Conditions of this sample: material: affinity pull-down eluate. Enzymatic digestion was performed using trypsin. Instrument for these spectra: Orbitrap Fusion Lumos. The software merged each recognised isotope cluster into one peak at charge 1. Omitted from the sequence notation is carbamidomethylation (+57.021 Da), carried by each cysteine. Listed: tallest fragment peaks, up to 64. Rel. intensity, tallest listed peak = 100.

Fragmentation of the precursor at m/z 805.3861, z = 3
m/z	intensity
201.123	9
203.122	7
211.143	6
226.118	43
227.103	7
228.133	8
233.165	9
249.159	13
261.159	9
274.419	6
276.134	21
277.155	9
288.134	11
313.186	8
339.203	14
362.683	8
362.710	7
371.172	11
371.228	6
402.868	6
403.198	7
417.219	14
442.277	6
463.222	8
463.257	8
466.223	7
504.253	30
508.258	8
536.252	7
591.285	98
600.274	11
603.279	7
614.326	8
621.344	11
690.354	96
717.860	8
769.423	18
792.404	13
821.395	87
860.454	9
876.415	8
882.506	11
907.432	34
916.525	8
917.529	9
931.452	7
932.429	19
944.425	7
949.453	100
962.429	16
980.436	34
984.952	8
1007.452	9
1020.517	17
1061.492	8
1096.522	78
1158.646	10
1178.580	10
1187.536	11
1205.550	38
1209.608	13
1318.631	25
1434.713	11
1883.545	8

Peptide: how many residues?
Length: 20 residues.

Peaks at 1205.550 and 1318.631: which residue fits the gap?
The match is leucine or isoleucine (L/I): gap 113.081, residue mass 113.084.

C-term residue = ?
Arginine [R].

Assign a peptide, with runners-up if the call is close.
WTTFIDDTPQLFQMVSSQNR
Conf.: secure, 99%
Other possibilities: none in contention

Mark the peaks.
417.219 y(3) +QNR; 504.253 y(4) +S; 591.285 y(5) +S; 690.354 y(6) +V; 821.395 y(7) +M; 949.453 y(8) +Q; 1096.522 y(9) +F; 1209.608 y(10) +L; 1434.713 y(12) +PQ; 717.860 y(12)^2+; 288.134 b(2) +WT; 536.252 b(4) +TF; 980.436 b(8); 1205.550 b(10) +PQ; 1318.631 b(11) +L; 932.429 y(8)-NH3; 466.223 y(8)-H2O^2+; 371.172 b(3)-H2O; 962.429 b(8)-H2O; 1187.536 b(10)-H2O; 508.258 a(4); 226.118 internal PQ; 233.165 internal FI-CO; 261.159 internal FI; 276.134 internal FQ; 339.203 internal PQL; 463.257 internal TTFI

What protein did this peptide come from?
Pyruvate carboxylase 1 (PYC1, P11154), residues 461 to 480 (not unique: other genes encoding it, 1).

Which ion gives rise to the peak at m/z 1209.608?
m/z 1209.608 is assigned as y(10), that is, the last 10 residues (LFQMVSSQNR), charge 1+.

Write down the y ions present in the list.
y3, y4, y5, y6, y7, y8, y9, y10 and y12.